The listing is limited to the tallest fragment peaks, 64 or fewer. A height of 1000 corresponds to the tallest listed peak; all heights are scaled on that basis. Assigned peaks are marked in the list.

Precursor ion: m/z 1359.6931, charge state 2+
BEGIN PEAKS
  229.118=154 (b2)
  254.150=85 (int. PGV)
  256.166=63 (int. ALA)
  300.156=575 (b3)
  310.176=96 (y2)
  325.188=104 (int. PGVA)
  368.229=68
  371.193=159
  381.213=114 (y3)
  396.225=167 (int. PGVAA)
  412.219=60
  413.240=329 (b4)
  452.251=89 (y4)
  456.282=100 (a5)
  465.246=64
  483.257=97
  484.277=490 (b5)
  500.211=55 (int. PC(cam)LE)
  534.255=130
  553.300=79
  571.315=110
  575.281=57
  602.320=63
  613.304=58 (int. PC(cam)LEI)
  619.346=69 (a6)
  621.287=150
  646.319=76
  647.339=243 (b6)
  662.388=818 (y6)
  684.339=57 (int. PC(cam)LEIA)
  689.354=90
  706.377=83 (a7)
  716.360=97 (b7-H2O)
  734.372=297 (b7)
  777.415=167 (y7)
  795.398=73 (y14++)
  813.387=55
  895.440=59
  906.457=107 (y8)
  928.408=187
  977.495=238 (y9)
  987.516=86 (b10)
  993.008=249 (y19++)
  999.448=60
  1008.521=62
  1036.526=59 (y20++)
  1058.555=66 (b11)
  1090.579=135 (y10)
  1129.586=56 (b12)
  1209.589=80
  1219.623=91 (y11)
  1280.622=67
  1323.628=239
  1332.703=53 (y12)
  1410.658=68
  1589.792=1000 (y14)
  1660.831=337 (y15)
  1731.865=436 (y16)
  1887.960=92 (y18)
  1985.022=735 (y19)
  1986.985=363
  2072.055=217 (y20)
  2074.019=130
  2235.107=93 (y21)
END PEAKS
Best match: DLALAYSPGVAAPC(cam)LEIAEDPLAAYK (almost certain, 99%)
Formula: C123H192N28O39S; Monoisotopic mass: 2717.3622 Da; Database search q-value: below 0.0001; Protein match: NADP-dependent malic enzyme (GPY51_00960, A0A6L9JEY3); Position in protein: 34-59; Measured neutral mass: 2717.372 Da; Order taken from the database: D1-L2, G9-V10, P13-C14, P21-L22, Y25-K26

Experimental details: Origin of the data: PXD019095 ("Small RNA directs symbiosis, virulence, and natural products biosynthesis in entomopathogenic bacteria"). The biological source of the sample is Photorhabdus laumondii. Protein digestion was performed with trypsin. Measured on Q Exactive.